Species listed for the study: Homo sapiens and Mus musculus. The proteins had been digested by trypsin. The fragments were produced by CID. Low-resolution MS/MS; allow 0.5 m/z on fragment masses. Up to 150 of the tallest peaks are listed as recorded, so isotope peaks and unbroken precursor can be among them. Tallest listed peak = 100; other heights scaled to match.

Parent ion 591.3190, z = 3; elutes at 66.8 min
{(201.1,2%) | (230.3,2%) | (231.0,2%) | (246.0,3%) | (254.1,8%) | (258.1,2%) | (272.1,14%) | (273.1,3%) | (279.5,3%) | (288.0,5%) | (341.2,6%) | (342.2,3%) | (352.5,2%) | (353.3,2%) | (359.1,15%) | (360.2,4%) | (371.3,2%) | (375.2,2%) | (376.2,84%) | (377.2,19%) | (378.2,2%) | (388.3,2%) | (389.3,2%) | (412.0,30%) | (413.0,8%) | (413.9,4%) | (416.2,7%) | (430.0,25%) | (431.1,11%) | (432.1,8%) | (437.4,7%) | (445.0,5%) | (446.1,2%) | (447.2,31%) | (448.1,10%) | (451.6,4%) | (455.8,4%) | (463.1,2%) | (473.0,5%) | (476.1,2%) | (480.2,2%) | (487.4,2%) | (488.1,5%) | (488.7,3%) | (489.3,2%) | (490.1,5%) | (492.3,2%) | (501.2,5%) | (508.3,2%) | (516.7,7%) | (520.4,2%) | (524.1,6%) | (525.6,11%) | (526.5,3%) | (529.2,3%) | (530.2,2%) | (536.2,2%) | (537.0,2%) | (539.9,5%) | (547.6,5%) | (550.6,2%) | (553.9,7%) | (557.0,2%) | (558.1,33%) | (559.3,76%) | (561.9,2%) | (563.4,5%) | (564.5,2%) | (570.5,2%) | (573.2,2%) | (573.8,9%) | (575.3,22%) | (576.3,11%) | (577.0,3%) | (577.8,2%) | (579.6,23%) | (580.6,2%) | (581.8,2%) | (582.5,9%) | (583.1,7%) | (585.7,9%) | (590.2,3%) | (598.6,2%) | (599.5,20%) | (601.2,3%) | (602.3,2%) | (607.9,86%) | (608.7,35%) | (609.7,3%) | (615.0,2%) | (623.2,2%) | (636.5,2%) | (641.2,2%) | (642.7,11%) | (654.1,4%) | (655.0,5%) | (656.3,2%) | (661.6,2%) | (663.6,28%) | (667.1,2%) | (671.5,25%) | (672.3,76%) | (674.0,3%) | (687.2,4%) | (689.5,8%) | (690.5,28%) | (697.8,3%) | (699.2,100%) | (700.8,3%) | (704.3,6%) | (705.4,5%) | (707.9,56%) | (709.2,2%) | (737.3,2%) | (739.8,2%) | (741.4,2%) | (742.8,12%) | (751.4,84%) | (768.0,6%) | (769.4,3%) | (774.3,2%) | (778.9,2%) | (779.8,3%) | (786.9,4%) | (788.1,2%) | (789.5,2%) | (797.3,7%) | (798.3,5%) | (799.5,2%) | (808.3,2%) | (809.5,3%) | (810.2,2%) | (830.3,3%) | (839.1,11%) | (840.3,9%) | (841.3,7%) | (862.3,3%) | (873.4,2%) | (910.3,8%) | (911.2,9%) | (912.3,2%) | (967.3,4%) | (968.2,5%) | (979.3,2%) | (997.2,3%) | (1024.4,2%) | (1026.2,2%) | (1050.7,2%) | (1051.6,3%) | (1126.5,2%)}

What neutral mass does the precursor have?
1770.935 Da. Working: subtract the proton mass 1.00728 from the m/z, then multiply by 3.

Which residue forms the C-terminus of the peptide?
It is lysine (K).

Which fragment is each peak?
376.2 is y1 +K(+229.16) | 447.2 is y2 +A | 575.3 is y3 +Q | 704.3 is y4 +E | 559.3 is y9^2+ | 607.9 is y10^2+ +P | 672.3 is y11^2+ +Q | 707.9 is y12^2+ +A | 272.1 is b3 +(+42.01)-ASA | 359.1 is b4 +S | 430.0 is b5 +A | 558.1 is b6 +Q | 797.3 is b9 +PAA | 910.3 is b10 +L | 699.2 is b15^2+ | 412.0 is b5-H2O | 525.6 is b12-H2O^2+ | 599.5 is b13^2+ or y10-NH3^2+ | 663.6 is b14^2+ or y11-NH3^2+ | 360.2 is b4 13C | 377.2 is y1 13C | 413.0 is b5-H2O 13C | 448.1 is y2 13C | 576.3 is y3 13C

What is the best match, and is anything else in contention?
#1 (+42.01)-ASASAQPAALSAEQAK(+229.16) (confidence 0.99)